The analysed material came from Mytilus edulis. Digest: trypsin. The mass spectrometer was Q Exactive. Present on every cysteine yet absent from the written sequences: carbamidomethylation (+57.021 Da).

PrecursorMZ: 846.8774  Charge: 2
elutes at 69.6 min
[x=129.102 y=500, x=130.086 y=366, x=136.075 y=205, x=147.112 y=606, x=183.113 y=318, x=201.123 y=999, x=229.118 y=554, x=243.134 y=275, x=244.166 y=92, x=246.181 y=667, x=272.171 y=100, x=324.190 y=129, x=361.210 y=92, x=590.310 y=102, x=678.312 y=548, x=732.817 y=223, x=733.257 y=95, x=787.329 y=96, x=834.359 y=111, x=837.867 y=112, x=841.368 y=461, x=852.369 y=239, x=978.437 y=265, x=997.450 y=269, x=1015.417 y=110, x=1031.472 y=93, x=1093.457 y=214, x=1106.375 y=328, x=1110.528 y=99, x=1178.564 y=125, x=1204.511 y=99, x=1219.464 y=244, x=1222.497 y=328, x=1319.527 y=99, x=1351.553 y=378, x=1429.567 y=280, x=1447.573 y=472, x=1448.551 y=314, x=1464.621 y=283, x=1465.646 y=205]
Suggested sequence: EVLEEDHYGMEDVK - 99%
Formula: C72H109N17O28S
Calculated mass: 1691.7349 Da
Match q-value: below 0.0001
Protein's organism: Mytilus edulis
Observed mass: 1691.740 Da
Order taken from the database: E1-V2, G9-E11
Identified fragments: 201.123 a(2) | 246.181 y(2) | 147.112 y(1) | 229.118 b(2) | 678.312 y(6) | 129.102 y(1)-H2O | 1447.573 b(12) | 841.368 y(7) | 1351.553 y(11) | 130.086 y(1)-NH3 | 1222.497 y(10) | 1464.621 y(12) | 1429.567 b(12)-H2O | 243.134 internal-LE | 978.437 y(8) | 852.369 b(7) | 732.817 y(12) 2+ | 1093.457 y(9) | 136.075 imm. Y | 324.190 b(3)-H2O | 837.867 prec-H2O 2+ | 834.359 b(7)-H2O | 1015.417 b(8) | 1204.511 y(10)-H2O | 361.210 y(3)